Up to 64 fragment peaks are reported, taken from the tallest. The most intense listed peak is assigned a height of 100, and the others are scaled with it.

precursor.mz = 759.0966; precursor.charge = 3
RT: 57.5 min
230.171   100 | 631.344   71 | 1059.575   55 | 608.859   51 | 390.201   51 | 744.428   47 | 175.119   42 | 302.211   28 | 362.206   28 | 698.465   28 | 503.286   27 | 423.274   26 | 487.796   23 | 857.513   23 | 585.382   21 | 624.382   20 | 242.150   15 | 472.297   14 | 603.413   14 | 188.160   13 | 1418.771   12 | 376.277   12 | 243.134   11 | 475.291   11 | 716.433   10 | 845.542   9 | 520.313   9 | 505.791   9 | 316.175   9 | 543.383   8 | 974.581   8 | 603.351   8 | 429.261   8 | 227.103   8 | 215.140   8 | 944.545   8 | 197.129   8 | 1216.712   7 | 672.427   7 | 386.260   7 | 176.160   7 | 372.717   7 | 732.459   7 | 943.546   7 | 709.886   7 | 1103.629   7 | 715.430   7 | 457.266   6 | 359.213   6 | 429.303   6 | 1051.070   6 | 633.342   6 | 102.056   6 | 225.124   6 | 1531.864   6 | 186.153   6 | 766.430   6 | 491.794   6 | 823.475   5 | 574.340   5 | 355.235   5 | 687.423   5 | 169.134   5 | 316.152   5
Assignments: 102.06 [imm. E], 175.12 [y1], 215.14 [int(LE-28)], 225.12 [int(LE-18)], 230.17 [intact tag], 242.15 [int(LQ)], 243.13 [int(LE)], 302.21 [y3(2+)], 316.15 [int(LSD)], 355.24 [int(LQL)], 362.21 [a1], 390.20 [b1], 423.27 [y5(2+)], 429.30 [int(AK[TMT6plex])], 475.29 [a2], 487.80 [y6(2+)], 503.29 [b2], 603.35 [a3], 603.41 [y3], 608.86 [y8(2+)], 631.34 [b3], 709.89 [y10(2+)], 715.43 [y4-17], 716.43 [a4], 732.46 [y4], 744.43 [b4], 766.43 [y11(2+)], 845.54 [y5], 857.51 [b5], 943.55 [y14(2+)], 944.55 [b6], 974.58 [y6], 1059.58 [b7], 1103.63 [y7], 1216.71 [y8], 1418.77 [y10], 1531.86 [y11]
Putative peptide: [TMT6plex]-C[Carbamidomethyl]LQLLSDLEELEAK[TMT6plex]R (0.99)
PTMs: a TMT 6/10/11-plex tag on the N-terminus, carbamidomethylation on C1 and a TMT 6/10/11-plex tag on K14
Calculated monoisotopic mass: 2274.2659 Da
Precursor error: +0.9 ppm
Intensity explained: 75%
Backbone bonds with an ion: 13 of 14
Neutral mass: 2274.268 Da

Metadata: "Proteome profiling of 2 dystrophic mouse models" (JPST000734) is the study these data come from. Taxonomy: Mus musculus. Recorded for this sample: strain: C57BL/6 background; material: tibialis anterior muscle; health: mixed: healthy and Duchenne muscular dystrophy models; time: 16 weeks of age; multiplexed genotypes: wild type, mdx, mdx52 (3 mice each); fraction: IEF fraction 50. The sample was digested using trypsin. The peptide ions were fragmented by HCD; the mass spectrometer was Q Exactive.